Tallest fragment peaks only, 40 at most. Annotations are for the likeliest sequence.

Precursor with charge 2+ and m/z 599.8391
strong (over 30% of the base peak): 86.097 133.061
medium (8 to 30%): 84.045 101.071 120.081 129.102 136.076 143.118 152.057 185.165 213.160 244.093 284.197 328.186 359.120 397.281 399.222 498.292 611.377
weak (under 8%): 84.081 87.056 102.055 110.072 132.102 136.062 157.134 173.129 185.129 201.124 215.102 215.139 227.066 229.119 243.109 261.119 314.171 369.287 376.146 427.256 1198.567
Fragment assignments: 133.061 y1 +N; 261.119 y2 +Q; 376.146 y3 +D; 213.160 b2 +LV; 284.197 b3 +A; 397.281 b4 +I; 611.377 b6 +VD; 243.109 y2-18; 244.093 y2-17; 359.120 y3-17; 185.165 a2; 369.287 a4; 157.134 int. AI-28; 185.129 int. AI; 201.124 int. ID-28; 215.102 int. VD; 229.119 int. ID; 314.171 int. VDV; 328.186 int. IVD; 399.222 int. AIVD; 427.256 int. IVDV; 84.045 imm. Q-17; 86.097 imm. L/I; 87.056 imm. N; 101.071 imm. Q
Candidate: LVAIVDVIDQN
Posterior probability: 99%
Elemental formula: C53H91N13O18
Calculated mass: 1197.6605 Da
Precursor error: +2.6 ppm
Intensity explained: 72%
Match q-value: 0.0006

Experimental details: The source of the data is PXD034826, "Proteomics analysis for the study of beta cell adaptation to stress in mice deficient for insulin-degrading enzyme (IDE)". The analysed material came from Mus musculus. The study asks how deficiency of insulin-degrading enzyme (IDE) affects protein homeostasis and the unfolded protein response in pancreatic beta cells. Islets from three IDE knockout and three wild-type non-obese diabetic (NOD) mice were compared by label-free proteomics, each sample injected three times. Sample conditions: strain: NOD; material: pancreatic islets. The proteins had been digested by trypsin. Recorded on timsTOF. Note that fragments of known charge are reported as if singly charged.